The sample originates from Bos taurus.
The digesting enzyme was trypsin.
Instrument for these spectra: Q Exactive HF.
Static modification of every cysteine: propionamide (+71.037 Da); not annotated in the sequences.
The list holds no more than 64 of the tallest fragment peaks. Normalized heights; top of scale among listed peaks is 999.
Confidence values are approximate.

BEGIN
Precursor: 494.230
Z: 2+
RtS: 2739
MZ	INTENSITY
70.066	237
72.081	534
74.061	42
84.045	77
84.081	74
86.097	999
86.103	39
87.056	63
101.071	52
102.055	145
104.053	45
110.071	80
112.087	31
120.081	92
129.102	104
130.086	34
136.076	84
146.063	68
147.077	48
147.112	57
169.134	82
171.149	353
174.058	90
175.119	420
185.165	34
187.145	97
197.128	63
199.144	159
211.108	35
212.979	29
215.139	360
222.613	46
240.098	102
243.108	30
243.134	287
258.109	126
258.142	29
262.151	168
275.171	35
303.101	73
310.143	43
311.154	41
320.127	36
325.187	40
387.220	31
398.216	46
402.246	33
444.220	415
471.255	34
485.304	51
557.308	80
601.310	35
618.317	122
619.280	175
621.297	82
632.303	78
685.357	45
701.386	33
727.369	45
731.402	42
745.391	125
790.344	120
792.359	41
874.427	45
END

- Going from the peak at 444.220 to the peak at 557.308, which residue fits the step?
  Measured gap 113.088 versus residue mass 113.084: a match to leucine or isoleucine (L/I).

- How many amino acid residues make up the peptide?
  Length: 8 residues.

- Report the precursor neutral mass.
  The m/z less the proton mass (1.00728), all multiplied by 2, is 986.445 Da.

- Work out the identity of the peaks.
  70.066 -> imm. P, 84.045 -> imm. E-18, 86.097 -> imm. L/I, 101.071 -> imm. Q, 102.055 -> imm. E, 104.053 -> imm. M, 112.087 -> imm. R-17, 146.063 -> a1, 174.058 -> b1, 175.119 -> y1, 222.613 -> y4^2+, 303.101 -> b2, 444.220 -> y4, 557.308 -> y5, 685.357 -> y6

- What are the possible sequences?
  * [+42.0106]-MEQIPGDR - 0.95

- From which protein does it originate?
  Pyruvate kinase (PKLR, Q1JPG7), residues 1 to 8.